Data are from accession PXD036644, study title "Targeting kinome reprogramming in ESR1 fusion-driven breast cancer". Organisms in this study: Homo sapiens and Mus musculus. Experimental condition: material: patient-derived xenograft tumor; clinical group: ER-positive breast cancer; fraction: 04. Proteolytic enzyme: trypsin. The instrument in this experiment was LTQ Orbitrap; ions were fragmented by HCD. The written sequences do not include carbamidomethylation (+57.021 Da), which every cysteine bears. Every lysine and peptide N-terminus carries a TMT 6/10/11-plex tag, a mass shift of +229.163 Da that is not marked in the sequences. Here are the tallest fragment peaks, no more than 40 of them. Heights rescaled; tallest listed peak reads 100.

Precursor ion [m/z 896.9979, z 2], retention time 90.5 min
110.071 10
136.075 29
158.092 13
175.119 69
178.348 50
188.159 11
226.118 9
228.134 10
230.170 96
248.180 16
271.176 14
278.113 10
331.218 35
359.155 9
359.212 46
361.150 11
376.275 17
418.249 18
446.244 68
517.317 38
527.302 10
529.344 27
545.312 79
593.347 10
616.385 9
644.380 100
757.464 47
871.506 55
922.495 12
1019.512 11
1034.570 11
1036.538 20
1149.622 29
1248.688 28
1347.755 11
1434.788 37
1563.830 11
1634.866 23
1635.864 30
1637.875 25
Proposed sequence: ESVVINYTEQLLR 99%
Mods: only the fixed ones | Precursor error: -6.7 ppm | Matched intensity: 81% | Bond coverage: 9 of 12 | Observed mass: 1791.981 Da | Stretches of unproven order: T8-E9, Q10-L12
Peak assignments: 175.12 -> y1, 529.34 -> y4, 922.50 -> y7, 1036.54 -> y8, 1149.62 -> y9, 1248.69 -> y10, 1347.76 -> y11, 1434.79 -> y12, 359.21 -> b1, 446.24 -> b2, 545.31 -> b3, 644.38 -> b4, 757.46 -> b5, 871.51 -> b6, 1034.57 -> b7, 158.09 -> y1-NH3, 271.18 -> y2-NH3, 1019.51 -> y8-NH3, 527.30 -> b3-H2O, 331.22 -> a1, 418.25 -> a2, 517.32 -> a3, 616.39 -> a4, 228.13 -> int. IN, 278.11 -> int. NY, 359.16 -> int. TEQ, 136.08 -> Imm-Y, 230.17 -> tag ion